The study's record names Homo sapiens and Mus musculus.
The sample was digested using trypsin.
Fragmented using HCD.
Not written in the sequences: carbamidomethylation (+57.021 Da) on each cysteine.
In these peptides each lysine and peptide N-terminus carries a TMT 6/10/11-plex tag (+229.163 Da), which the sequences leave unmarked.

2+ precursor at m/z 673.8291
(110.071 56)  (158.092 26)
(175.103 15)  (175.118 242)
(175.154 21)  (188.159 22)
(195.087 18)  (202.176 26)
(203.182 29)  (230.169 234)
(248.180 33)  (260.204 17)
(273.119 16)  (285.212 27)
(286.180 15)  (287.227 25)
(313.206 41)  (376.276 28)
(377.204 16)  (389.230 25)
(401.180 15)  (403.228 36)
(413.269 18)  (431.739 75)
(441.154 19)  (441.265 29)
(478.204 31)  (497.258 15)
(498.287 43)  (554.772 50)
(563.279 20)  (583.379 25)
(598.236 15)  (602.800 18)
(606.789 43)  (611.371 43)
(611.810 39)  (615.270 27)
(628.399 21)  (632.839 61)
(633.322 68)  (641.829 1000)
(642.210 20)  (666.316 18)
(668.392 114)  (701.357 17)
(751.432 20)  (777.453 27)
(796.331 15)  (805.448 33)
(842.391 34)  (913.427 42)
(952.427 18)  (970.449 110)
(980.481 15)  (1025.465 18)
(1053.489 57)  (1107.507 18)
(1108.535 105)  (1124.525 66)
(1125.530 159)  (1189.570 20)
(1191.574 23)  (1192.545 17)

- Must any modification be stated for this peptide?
  Yes, it is modified: oxidation on M1.

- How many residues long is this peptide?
  11 residues.

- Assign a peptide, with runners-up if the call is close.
    M[+15.9949]GAGLGHGMDR (confident, 99%)

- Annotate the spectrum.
  110.07: immonium H
158.09: y1-17
175.12: y1
230.17: whole tag
273.12: y2-17
377.20: b1
441.27: b3-64
478.20: y4
498.29: b4-64
598.24: y5-17
611.37: b5-64
615.27: y5
641.83: precursor-64^2
668.39: b6-64
805.45: b7-64
842.39: y8
913.43: y9
970.45: y10
1108.54: b10-64

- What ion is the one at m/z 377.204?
  Assignment for m/z 377.204: b1, i.e. the first residue (M), charge 1+.